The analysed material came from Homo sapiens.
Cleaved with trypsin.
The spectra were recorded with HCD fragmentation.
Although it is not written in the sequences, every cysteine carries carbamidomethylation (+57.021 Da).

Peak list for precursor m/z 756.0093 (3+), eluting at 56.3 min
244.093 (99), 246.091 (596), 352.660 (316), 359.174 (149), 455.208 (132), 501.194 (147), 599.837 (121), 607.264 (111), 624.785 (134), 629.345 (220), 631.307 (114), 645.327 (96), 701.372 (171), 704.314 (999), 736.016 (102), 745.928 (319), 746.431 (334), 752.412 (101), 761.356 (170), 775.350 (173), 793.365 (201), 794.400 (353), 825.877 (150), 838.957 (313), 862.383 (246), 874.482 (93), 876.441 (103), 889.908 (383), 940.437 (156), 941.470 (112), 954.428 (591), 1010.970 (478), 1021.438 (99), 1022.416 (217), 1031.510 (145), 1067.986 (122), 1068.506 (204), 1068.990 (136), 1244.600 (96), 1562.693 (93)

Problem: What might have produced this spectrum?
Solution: MNLEQERPFVCSAPGCSQR, probability 99%

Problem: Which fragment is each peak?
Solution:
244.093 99 unknown
246.091 596 b(2)
352.660 316 y(6)++
359.174 149 b(3)
455.208 132 unknown
501.194 147 unknown
599.837 121 unknown
607.264 111 y(5)
624.785 134 unknown
629.345 220 unknown
631.307 114 unknown
645.327 96 unknown
701.372 171 unknown
704.314 999 y(6)
736.016 102 unknown
745.928 319 unknown
746.431 334 unknown
752.412 101 unknown
761.356 170 y(13)++
775.350 173 y(7)
793.365 201 unknown
794.400 353 unknown
825.877 150 y(14)++
838.957 313 unknown
862.383 246 y(8)
874.482 93 unknown
876.441 103 unknown
889.908 383 y(15)++
940.437 156 unknown
941.470 112 unknown
954.428 591 y(16)++
1010.970 478 y(17)++
1021.438 99 unknown
1022.416 217 y(9)
1031.510 145 unknown
1067.986 122 y(18)++
1068.506 204 unknown
1068.990 136 unknown
1244.600 96 b(10)
1562.693 93 unknown